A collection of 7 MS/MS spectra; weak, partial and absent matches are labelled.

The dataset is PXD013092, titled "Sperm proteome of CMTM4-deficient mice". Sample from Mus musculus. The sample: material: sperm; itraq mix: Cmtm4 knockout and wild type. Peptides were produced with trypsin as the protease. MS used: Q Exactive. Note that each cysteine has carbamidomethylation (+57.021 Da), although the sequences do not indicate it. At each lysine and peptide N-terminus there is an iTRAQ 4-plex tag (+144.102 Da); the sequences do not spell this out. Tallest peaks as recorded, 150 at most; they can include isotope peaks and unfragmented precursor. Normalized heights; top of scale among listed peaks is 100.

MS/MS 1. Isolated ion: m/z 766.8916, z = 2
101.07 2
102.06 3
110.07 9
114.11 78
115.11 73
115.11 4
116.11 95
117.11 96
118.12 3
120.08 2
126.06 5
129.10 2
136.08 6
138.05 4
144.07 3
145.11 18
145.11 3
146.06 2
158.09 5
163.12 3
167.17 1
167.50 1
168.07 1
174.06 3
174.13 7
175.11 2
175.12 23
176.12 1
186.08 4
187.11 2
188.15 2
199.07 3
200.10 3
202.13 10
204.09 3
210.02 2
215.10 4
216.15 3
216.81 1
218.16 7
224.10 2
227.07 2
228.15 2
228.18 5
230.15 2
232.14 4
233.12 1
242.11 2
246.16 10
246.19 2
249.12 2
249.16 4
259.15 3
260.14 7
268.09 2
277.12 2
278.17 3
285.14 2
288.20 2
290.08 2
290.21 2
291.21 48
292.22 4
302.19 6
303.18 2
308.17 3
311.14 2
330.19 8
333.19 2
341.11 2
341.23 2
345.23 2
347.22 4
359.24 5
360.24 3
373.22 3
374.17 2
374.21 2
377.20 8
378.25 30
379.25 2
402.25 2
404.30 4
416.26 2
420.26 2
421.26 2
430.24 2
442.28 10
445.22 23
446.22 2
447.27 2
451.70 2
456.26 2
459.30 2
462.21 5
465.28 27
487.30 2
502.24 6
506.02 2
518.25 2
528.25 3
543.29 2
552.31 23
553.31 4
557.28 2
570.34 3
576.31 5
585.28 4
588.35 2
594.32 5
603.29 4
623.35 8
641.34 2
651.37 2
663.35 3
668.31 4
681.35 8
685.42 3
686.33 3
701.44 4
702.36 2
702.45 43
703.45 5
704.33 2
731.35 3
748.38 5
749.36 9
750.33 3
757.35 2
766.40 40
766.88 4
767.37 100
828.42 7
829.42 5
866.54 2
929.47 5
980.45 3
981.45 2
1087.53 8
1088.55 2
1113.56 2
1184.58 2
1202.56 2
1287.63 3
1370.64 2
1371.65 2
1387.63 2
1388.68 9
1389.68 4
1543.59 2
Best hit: GQN[Deamidated]GTTFESSSK with an M+1 precursor (prob. 90%)
Peak assignments: 101.07 immonium Q, 102.06 immonium E, 114.11 reporter, 115.11 reporter, 115.11 reporter, 116.11 reporter, 117.11 reporter, 118.12 reporter+i, 120.08 immonium F, 145.11 whole tag, 174.13 a1, 202.13 b1, 249.12 internal-TF, 277.12 internal-FE, 291.21 y1, 292.22 y1+i, 302.19 a2, 330.19 b2, 360.24 y2-H2O, 378.25 y2, 379.25 y2+i, 445.22 b3, 446.22 b3+i, 447.27 y3-H2O, 465.28 y3, 502.24 b4, 552.31 y4, 553.31 y4+i, 585.28 b5-H2O, 603.29 b5, 663.35 y5-H2O, 681.35 y5, 686.33 b6-H2O, 704.33 b6, 828.42 y6, 829.42 y6+i, 929.47 y7, 980.45 b8, 1087.53 y9, 1202.56 y10

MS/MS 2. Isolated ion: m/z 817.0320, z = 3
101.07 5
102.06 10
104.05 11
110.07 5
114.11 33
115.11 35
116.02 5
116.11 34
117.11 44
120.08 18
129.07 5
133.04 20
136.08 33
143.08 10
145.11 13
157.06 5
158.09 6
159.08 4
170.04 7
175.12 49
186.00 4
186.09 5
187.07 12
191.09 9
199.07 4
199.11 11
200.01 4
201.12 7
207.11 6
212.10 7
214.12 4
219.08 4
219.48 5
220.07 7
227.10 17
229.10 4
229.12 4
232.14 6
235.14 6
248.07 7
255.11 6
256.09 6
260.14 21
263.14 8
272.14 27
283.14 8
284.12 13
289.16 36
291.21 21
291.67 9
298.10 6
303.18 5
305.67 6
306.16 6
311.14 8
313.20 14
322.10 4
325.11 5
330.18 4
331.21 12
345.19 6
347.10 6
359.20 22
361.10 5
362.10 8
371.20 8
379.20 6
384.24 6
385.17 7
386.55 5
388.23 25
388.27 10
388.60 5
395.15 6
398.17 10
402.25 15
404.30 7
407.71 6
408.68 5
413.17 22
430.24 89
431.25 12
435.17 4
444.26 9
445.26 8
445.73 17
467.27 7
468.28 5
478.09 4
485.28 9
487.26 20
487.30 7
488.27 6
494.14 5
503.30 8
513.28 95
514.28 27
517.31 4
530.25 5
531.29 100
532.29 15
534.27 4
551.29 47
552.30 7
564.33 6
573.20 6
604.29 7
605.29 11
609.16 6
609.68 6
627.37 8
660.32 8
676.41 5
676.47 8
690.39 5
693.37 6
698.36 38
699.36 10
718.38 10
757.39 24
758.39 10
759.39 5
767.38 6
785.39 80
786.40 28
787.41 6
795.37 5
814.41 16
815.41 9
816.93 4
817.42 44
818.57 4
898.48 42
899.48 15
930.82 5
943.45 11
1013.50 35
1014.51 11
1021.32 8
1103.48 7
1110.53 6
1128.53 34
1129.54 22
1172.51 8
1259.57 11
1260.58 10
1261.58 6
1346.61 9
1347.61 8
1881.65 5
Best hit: S[Formyl]VATPEGECSMDDLSFYVNR (prob. 70%); else SVAT[Formyl]PEGECSMDDLSFYVNR (prob. 15%)
Positional isomers that this scan does not fully resolve.
Peak assignments (first sequence): 102.06 immonium E, 104.05 immonium M, 114.11 reporter, 115.11 reporter, 116.11 reporter, 117.11 reporter, 120.08 immonium F, 133.04 immonium C(cam), 136.08 immonium Y, 145.11 whole tag, 158.09 y1-NH3, 159.08 internal-EG-CO, 175.12 y1, 187.07 internal-EG, 191.09 internal-SM-CO, 199.11 internal-TP, 201.12 internal-LS, 214.12 internal-VN, 219.08 internal-SM, 220.07 internal-CS-CO, 227.10 internal-PE, 229.12 internal-DL, 232.14 a1, 235.14 internal-YV-CO, 248.07 internal-CS, 260.14 b1, 263.14 internal-YV, 272.14 y2-NH3, 283.14 internal-FY-CO, 284.12 internal-PEG, 289.16 y2, 311.14 internal-FY, 331.21 a2, 347.10 internal-GEC, 359.20 b2, 362.10 internal-MDD, 371.20 y3-NH3, 385.17 internal-TPEG, 388.23 y3, 398.17 internal-SFY, 402.25 a3, 413.17 internal-PEGE, 430.24 b3, 431.25 b3+i, 503.30 a4, 513.28 b4-H2O, 514.28 b4-H2O+i, 531.29 b4, 532.29 b4+i, 534.27 y4-NH3, 551.29 y4, 552.30 y4+i, 573.20 internal-PEGEC, 698.36 y5, 699.36 y5+i, 757.39 b6, 758.39 b6+i, 759.39 b6+2i, 767.38 y6-H2O, 785.39 y6, 786.40 y6+i, 787.41 y6+2i, 814.41 b7, 815.41 b7+i, 898.48 y7, 899.48 y7+i, 943.45 b8, 1013.50 y8, 1014.51 y8+i, 1103.48 b9, 1110.53 y9-H2O, 1128.53 y9, 1129.54 y9+i, 1172.51 b10-H2O, 1259.57 y10, 1260.58 y10+i, 1261.58 y10+2i, 1346.61 y11, 1347.61 y11+i

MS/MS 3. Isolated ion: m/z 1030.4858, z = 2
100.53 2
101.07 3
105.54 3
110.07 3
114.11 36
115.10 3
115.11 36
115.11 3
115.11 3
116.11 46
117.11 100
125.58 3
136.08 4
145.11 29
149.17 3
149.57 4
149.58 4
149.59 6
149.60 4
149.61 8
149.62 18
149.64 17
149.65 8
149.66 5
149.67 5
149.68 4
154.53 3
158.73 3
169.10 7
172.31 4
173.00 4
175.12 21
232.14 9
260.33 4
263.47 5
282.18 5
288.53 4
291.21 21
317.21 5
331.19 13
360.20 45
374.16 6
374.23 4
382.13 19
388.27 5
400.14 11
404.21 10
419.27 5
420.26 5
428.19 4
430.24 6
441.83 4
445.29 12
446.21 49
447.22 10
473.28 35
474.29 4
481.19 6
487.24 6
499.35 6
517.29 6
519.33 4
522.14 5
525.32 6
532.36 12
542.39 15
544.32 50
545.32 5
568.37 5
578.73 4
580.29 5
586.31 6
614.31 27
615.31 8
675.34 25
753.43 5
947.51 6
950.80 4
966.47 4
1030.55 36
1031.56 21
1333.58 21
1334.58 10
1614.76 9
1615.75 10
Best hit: WDPAIPSCQADSGLQN[Deamidated]R (prob. 75%); else anything else (prob. 25%)
Peak assignments: 101.07 immonium Q, 114.11 reporter, 115.10 reporter, 115.11 reporter, 115.11 reporter, 115.11 reporter, 116.11 reporter, 117.11 reporter, 145.11 whole tag, 175.12 y1, 282.18 internal-PAI, 331.19 b1, 446.21 b2, 447.22 b2+i, 586.31 a4, 614.31 b4, 615.31 b4+i, 675.34 y6, 1333.58 y12, 1334.58 y12+i, 1614.76 y15, 1615.75 y15+i

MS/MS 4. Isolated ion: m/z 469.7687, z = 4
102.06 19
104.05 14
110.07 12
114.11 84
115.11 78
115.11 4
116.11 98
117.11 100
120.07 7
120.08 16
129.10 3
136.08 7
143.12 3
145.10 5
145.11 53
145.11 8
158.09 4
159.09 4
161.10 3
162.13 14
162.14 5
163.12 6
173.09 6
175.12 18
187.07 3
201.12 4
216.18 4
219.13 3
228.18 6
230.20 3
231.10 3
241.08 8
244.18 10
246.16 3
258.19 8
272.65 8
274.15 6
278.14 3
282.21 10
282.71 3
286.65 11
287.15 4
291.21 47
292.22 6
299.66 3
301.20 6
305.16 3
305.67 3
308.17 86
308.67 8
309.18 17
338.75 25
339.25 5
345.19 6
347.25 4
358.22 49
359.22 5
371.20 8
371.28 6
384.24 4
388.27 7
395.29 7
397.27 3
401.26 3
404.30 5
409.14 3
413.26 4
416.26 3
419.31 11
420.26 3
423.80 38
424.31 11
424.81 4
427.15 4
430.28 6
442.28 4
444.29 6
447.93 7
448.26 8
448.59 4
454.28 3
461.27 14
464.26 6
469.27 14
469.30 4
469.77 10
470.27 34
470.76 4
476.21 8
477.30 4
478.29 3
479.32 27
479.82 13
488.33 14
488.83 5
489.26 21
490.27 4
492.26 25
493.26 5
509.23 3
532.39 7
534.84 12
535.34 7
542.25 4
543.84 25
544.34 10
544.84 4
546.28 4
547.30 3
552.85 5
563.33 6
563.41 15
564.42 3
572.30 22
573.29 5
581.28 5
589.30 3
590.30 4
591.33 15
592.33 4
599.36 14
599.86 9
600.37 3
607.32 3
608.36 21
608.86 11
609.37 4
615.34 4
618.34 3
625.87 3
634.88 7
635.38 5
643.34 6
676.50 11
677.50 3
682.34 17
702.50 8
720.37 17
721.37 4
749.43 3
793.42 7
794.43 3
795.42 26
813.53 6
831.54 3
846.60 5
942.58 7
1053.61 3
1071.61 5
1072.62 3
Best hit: VNMTAEE[Dehydrated]EGLLKK (prob. 25%); else VNMTAEEE[Dehydrated]GLLKK (prob. 25%); else VNMTAE[Dehydrated]EEGLLKK (prob. 20%); else VNMT[Dehydrated]AEEEGLLKK (prob. 15%)
Positional isomers that this scan does not fully resolve.
Peak assignments (first sequence): 102.06 immonium E, 104.05 immonium M, 114.11 reporter, 115.11 reporter, 115.11 reporter, 116.11 reporter, 117.11 reporter, 145.11 whole tag, 216.18 a1, 244.18 b1, 282.21 y2^2, 282.71 y2^2+i, 291.21 y1, 292.22 y1+i, 338.75 y3^2, 339.25 y3^2+i, 358.22 b2, 359.22 b2+i, 395.29 y4^2, 423.80 y5^2, 424.31 y5^2+i, 424.81 y5^2+2i, 427.15 internal-EE[Dehydrated]EG, 461.27 a3, 479.32 y6-H2O^2, 479.82 y6-H2O^2+i, 488.33 y6^2, 488.83 y6^2+i, 489.26 b3, 490.27 b3+i, 534.84 y7-H2O^2, 535.34 y7-H2O^2+i, 543.84 y7^2, 544.34 y7^2+i, 544.84 y7^2+2i, 563.41 y2, 564.42 y2+i, 572.30 b4-H2O, 590.30 b4, 599.36 y8-H2O^2, 599.86 y8-H2O^2+i, 600.37 y8-H2O^2+2i, 608.36 y8^2, 608.86 y8^2+i, 609.37 y8^2+2i, 634.88 y9-H2O^2, 635.38 y9-H2O^2+i, 643.34 b5-H2O, 676.50 y3, 677.50 y3+i, 846.60 y5

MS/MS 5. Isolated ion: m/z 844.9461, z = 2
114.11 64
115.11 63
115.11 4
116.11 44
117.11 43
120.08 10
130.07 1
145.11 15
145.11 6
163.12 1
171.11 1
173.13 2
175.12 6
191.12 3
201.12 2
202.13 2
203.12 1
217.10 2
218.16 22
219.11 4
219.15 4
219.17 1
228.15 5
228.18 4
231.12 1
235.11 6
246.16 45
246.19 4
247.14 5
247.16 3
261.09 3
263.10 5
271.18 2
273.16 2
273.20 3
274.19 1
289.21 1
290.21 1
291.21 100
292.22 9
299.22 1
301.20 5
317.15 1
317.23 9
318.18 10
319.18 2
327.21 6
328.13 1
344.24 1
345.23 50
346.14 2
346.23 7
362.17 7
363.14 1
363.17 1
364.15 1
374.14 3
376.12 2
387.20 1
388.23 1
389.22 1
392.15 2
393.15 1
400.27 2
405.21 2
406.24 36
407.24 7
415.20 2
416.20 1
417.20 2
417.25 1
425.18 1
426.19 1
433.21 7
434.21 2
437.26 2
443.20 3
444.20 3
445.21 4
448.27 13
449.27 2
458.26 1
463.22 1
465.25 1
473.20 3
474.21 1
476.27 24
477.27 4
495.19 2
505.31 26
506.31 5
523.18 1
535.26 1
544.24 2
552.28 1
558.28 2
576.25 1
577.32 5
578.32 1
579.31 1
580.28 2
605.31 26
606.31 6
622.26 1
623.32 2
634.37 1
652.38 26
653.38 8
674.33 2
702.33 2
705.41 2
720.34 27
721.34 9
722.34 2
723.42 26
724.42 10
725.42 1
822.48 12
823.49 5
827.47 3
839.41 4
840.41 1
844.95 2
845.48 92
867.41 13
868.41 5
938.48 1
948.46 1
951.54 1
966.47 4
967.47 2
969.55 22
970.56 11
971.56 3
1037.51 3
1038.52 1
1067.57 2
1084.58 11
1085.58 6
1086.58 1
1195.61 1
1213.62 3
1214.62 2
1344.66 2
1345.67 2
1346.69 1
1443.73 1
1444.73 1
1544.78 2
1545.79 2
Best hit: TVMEN[Deamidated]FVAFVDK (prob. 99%)
Peak assignments: 114.11 reporter, 115.11 reporter, 115.11 reporter, 116.11 reporter, 117.11 reporter, 120.08 immonium F, 145.11 whole tag, 171.11 internal-VA, 191.12 internal-AF-CO, 203.12 internal-VM-CO, 218.16 a1, 219.11 internal-AF, 219.15 internal-FV-CO, 231.12 internal-VM, 235.11 internal-N[Deamidated]F-CO, 246.16 b1, 247.14 internal-FV, 247.16 b1+i, 261.09 internal-ME, 263.10 internal-N[Deamidated]F, 273.20 y1-H2O, 274.19 y1-NH3, 291.21 y1, 292.22 y1+i, 317.23 a2, 318.18 internal-FVA, 319.18 internal-FVA+i, 327.21 b2-H2O, 345.23 b2, 346.23 b2+i, 362.17 internal-N[Deamidated]FV, 363.17 internal-N[Deamidated]FV+i, 374.14 internal-EN[Deamidated]F-H2O, 376.12 internal-MEN[Deamidated], 388.23 y2-H2O, 389.22 y2-NH3, 392.15 internal-EN[Deamidated]F, 393.15 internal-EN[Deamidated]F+i, 406.24 y2, 407.24 y2+i, 417.25 internal-VAFV, 433.21 internal-N[Deamidated]FVA, 434.21 internal-N[Deamidated]FVA+i, 448.27 a3, 449.27 a3+i, 458.26 b3-H2O, 465.25 internal-FVAF, 476.27 b3, 477.27 b3+i, 505.31 y3, 506.31 y3+i, 523.18 internal-MEN[Deamidated]F, 577.32 a4, 578.32 a4+i, 605.31 b4, 606.31 b4+i, 634.37 y4-H2O, 652.38 y4, 653.38 y4+i, 702.33 b5-H2O, 705.41 y5-H2O, 720.34 b5, 721.34 b5+i, 722.34 b5+2i, 723.42 y5, 724.42 y5+i, 725.42 y5+2i, 822.48 y6, 823.49 y6+i, 839.41 a6, 840.41 a6+i, 844.95 precursor^2, 867.41 b6, 868.41 b6+i, 938.48 a7, 948.46 b7-H2O, 951.54 y7-H2O, 966.47 b7, 967.47 b7+i, 969.55 y7, 970.56 y7+i, 971.56 y7+2i, 1037.51 b8, 1038.52 b8+i, 1084.58 y8, 1085.58 y8+i, 1086.58 y8+2i, 1195.61 y9-H2O, 1213.62 y9, 1214.62 y9+i, 1344.66 y10, 1345.67 y10+i, 1443.73 y11, 1444.73 y11+i

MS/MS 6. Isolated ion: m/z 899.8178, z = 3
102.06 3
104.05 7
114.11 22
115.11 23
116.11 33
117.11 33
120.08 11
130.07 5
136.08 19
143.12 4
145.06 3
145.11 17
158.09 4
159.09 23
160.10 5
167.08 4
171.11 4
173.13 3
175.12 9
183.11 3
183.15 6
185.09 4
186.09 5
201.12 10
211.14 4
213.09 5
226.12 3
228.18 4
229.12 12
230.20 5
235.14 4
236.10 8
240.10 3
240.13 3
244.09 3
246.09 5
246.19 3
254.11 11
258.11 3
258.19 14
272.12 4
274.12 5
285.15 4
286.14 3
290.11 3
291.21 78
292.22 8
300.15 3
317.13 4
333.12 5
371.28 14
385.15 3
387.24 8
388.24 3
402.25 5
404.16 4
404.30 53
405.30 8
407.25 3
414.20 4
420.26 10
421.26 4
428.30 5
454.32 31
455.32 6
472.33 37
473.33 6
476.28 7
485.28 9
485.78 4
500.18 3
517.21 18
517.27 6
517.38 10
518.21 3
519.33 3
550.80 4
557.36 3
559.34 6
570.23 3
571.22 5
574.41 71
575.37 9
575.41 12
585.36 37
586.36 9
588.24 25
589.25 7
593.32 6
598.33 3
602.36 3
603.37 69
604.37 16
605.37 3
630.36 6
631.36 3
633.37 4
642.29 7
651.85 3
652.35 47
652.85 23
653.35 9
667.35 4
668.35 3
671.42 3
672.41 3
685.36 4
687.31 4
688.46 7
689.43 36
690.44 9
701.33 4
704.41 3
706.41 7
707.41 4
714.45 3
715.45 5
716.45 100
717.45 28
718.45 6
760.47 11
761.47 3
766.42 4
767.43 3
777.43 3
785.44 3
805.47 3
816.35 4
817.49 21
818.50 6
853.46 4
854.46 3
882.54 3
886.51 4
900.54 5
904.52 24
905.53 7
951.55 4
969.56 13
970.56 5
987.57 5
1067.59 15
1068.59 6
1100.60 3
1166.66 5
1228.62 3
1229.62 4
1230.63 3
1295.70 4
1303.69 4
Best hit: IITMLPSSMNAVEVYSGAN[Deamidated]GILK (prob. 99%)
Peak assignments: 102.06 immonium E, 104.05 immonium M, 114.11 reporter, 115.11 reporter, 116.11 reporter, 117.11 reporter, 136.08 immonium Y, 143.12 internal-AV-CO, 145.06 internal-SG, 145.11 whole tag, 158.09 internal-NA-CO, 167.08 internal-PS-H2O, 171.11 internal-AV, 183.15 internal-LP-CO, 185.09 internal-PS, 186.09 internal-NA, 201.12 internal-VE-CO, 211.14 internal-LP, 229.12 internal-VE, 230.20 a1, 244.09 internal-GAN[Deamidated], 246.09 internal-MN, 254.11 internal-PSS-H2O, 258.19 b1, 272.12 internal-PSS, 285.15 internal-NAV, 286.14 internal-N[Deamidated]GI, 291.21 y1, 292.22 y1+i, 300.15 internal-AVE, 317.13 internal-MNA, 333.12 internal-SMN, 371.28 b2, 404.16 internal-SMNA, 404.30 y2, 405.30 y2+i, 414.20 internal-NAVE, 454.32 b3-H2O, 455.32 b3-H2O+i, 472.33 b3, 473.33 b3+i, 517.21 internal-PSSMN, 517.38 y3, 518.21 internal-PSSMN+i, 574.41 y4, 575.37 a4, 575.41 y4+i, 585.36 b4-H2O, 586.36 b4-H2O+i, 588.24 internal-PSSMNA, 589.25 internal-PSSMNA+i, 603.37 b4, 604.37 b4+i, 605.37 b4+2i, 672.41 y5-NH3, 688.46 a5, 689.43 y5, 690.44 y5+i, 716.45 b5, 717.45 b5+i, 718.45 b5+2i, 760.47 y6, 761.47 y6+i, 817.49 y7, 818.50 y7+i, 886.51 y8-H2O, 904.52 y8, 905.53 y8+i, 969.56 b8-H2O, 970.56 b8-H2O+i, 987.57 b8, 1067.59 y9, 1068.59 y9+i, 1100.60 b9-H2O, 1166.66 y10, 1295.70 y11, 1303.69 b11

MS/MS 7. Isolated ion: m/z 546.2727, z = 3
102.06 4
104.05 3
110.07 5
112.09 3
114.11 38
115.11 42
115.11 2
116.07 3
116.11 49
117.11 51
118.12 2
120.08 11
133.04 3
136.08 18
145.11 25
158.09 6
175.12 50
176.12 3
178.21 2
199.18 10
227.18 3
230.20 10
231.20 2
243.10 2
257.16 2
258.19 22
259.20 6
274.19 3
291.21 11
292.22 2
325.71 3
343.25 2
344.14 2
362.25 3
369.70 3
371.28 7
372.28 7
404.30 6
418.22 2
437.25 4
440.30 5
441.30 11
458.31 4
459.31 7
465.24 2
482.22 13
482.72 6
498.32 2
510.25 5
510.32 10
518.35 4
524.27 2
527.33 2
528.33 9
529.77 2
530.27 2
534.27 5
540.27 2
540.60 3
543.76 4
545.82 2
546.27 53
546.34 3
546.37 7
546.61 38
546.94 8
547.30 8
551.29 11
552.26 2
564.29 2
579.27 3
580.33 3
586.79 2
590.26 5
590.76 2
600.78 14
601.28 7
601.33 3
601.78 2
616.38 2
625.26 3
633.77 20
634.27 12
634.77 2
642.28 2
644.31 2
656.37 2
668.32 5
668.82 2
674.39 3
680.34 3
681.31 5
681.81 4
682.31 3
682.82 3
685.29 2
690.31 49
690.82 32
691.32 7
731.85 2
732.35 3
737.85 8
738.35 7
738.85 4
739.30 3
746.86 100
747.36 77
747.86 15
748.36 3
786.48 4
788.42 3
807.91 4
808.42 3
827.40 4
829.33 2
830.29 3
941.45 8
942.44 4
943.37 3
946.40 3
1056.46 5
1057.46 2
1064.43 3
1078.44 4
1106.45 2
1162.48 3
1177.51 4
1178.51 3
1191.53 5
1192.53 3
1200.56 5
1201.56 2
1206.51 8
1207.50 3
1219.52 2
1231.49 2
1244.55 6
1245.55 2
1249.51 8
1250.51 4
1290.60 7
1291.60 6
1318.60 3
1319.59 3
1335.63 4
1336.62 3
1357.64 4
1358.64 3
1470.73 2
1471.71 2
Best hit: LISSENFENYVR with a sodium ion in place of a proton (+21.982 Da); the site is not settled (prob. 90%)
Peak assignments: 102.06 immonium E, 112.09 immonium R-NH3, 114.11 reporter, 115.11 reporter, 115.11 reporter, 116.11 reporter, 117.11 reporter, 118.12 reporter+i, 120.08 immonium F, 136.08 immonium Y, 145.11 whole tag, 158.09 y1-NH3, 175.12 y1, 176.12 y1+i, 230.20 a1, 231.20 a1+i, 257.16 y2-NH3, 258.19 b1, 259.20 b1+i, 274.19 y2, 371.28 b2, 437.25 y3, 440.30 b3-H2O, 458.31 b3, 527.33 b4-H2O, 534.27 y4-NH3, 540.27 precursor-H2O^3, 540.60 precursor-NH3^3, 546.27 precursor^3, 546.61 precursor^3+i, 546.94 precursor^3+2i, 551.29 y4, 590.26 y9^2, 590.76 y9^2+i, 625.26 y10-NH3^2, 633.77 y10^2, 634.27 y10^2+i, 634.77 y10^2+2i, 680.34 y5, 681.31 y11-H2O^2, 681.81 y11-H2O^2+i, 682.31 y11-H2O^2+2i, 682.82 y11-H2O^2+3i, 690.31 y11^2, 690.82 y11^2+i, 691.32 y11^2+2i, 827.40 y6, 941.45 y7, 1162.48 y9-NH3, 1200.56 b9, 1201.56 b9+i, 1249.51 y10-NH3, 1250.51 y10-NH3+i